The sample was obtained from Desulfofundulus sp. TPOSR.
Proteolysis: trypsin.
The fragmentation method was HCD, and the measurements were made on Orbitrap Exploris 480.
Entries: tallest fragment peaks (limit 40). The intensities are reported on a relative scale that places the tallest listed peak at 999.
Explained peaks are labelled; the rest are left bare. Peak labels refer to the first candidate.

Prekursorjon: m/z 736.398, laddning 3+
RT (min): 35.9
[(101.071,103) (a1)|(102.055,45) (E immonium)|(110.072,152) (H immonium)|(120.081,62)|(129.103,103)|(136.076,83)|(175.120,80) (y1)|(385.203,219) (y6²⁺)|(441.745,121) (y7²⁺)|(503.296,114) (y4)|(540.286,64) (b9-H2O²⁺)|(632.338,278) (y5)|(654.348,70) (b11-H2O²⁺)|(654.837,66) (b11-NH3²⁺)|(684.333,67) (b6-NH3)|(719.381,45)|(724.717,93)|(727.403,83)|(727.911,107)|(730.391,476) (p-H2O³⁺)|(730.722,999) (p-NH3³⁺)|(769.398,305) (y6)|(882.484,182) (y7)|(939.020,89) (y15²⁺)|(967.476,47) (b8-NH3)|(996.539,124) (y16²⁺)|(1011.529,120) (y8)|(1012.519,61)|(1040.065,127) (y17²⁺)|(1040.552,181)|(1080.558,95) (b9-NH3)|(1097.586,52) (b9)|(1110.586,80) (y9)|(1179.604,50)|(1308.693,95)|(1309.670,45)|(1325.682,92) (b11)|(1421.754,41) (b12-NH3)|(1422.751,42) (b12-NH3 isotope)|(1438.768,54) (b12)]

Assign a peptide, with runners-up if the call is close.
{"QSDLTRPWLVEIHEQLSR": 0.99}

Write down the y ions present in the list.
y1, y4, y5, y6, y7, y8, y9, y15, y16 and y17.

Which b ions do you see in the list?
b9, b11 and b12.